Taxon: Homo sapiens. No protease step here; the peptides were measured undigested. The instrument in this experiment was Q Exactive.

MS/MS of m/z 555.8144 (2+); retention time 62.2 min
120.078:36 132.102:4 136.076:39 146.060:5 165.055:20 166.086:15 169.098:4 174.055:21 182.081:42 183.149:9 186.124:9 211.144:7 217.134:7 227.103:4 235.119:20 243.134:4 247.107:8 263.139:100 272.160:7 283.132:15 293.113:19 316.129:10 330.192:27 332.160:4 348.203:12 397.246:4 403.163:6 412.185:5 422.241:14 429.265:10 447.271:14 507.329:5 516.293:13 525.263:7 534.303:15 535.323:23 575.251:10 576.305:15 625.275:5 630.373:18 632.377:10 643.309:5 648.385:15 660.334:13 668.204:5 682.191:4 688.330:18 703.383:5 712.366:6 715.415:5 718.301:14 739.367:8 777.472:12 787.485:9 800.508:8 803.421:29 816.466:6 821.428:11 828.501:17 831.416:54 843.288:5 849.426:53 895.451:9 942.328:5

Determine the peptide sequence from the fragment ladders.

The precursor ion at m/z 555.8144 carries charge 2+, so its neutral mass is 1109.614 Da.

y series, C-terminal end first, starting from the mass of water plus a proton (19.018):
y1 182.081: +163.063 = Y
y2 283.132: +101.051 = T
y 576.305: +293.173 = tentatively H + R, order unknown
y 803.421: +227.116 = tentatively L/I + N, or Q + V, order unknown
Spacing between the final y ion and MH+: 307.20 = residues not identified by this step

Starting from a proton (1.007), the b series reads from the N-terminus:
b2 211.144: +210.137 = tentatively L/I + P, order unknown
b4 422.241: +211.097 = tentatively N + P, order unknown
b5 535.323: +113.082 = L/I
b6 632.377: +97.054 = P
b8 828.501: +196.124 = tentatively P + V, order unknown
Delta mass, final b ion to full peptide (MH+ minus water): 264.11 = tentatively T + Y, order unknown

From b 211.144, y 803.421 and the neutral mass: 97.06 = P
From b 422.241, y 803.421 and the neutral mass: 114.03 = N

These singly charged ions give only part of the sequence: <gap 210.137>PNLP<gap 196.124>TY. L stands for leucine or isoleucine, which have the same mass.

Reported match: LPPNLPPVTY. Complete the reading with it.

- LP: calculated 210.137, observed 210.137
- PV: calculated 196.121, observed 196.124
The peptide's calculated mass is 1109.612 Da.

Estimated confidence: high, 99%
Peak labels:
182.081 → y1+
136.076 → imm. Y
803.421 → y7+
535.323 → b5+
828.501 → b8+
283.132 → y2+
576.305 → y5+
422.241 → b4+
632.377 → b6+
183.149 → a2+
800.508 → a8+
211.144 → b2+
507.329 → a5+